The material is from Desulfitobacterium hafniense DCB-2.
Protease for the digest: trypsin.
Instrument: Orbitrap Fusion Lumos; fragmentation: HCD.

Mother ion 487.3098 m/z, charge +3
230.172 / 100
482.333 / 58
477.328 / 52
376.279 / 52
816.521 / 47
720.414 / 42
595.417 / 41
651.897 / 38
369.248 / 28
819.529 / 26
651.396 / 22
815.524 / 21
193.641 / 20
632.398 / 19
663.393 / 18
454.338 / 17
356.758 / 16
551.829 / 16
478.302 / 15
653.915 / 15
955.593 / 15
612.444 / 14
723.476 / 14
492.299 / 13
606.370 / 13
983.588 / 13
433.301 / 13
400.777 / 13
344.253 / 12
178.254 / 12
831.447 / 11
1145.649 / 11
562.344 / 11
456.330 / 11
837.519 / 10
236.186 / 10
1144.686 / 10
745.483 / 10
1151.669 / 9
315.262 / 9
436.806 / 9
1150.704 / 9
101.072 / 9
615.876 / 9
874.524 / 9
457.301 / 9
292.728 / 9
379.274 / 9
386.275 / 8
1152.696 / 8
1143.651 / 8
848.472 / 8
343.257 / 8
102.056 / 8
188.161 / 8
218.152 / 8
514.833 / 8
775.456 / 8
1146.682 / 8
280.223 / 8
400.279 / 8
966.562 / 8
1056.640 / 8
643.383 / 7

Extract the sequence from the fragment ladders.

The precursor sits at m/z 487.3098 with charge 3+, so the neutral mass is 1458.908 Da.

y ladder from the C-terminus, baseline water + proton = 19.018:
y1 376.279: +357.261 = K(+229.16)
y2 477.328: +101.049 = T
y3 606.370: +129.042 = E
y4 663.393: +57.023 = G
y5 720.414: +57.021 = G
y6 848.472: +128.058 = Q
MH+ - last y ion: 611.44 = a gap that this step does not resolve

b series (read from the N-terminus; start 1.007, a proton):
b1 386.275: +385.268 = R with the terminal +229.16
b3 612.444: +226.169 = a mass that would fit L/I + L/I
b? 983.588: +371.144 = a gap that this step does not resolve
From the last b ion to the whole peptide (MH+, less water): 458.32 = possibly K(+229.16) + T (order not shown)

Result: [TMT6plex]-R{226.169}QGGETK[TMT6plex], incomplete where a mass is shown.

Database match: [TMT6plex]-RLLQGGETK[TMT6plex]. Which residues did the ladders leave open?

226.169: LL, 226.168 by calculation
Total: 1458.892 Da calculated, 1458.908 Da from the precursor.

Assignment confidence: confident
Annotation: Q immonium 101.072; E immonium 102.056; b1 2+ 193.641; whole tag 230.172; y1 376.279; b1 386.275; y2 477.328; b2-NH3 482.333; b7 2+ 492.299; b3-NH3 595.417; y3 606.370; b3 612.444; y4 663.393; y5 720.414; b4-NH3 723.476; y6-NH3 831.447; b6-NH3 837.519; y6 848.472; a7 955.593; b7-NH3 966.562; b7 983.588; y8-H2O 1056.640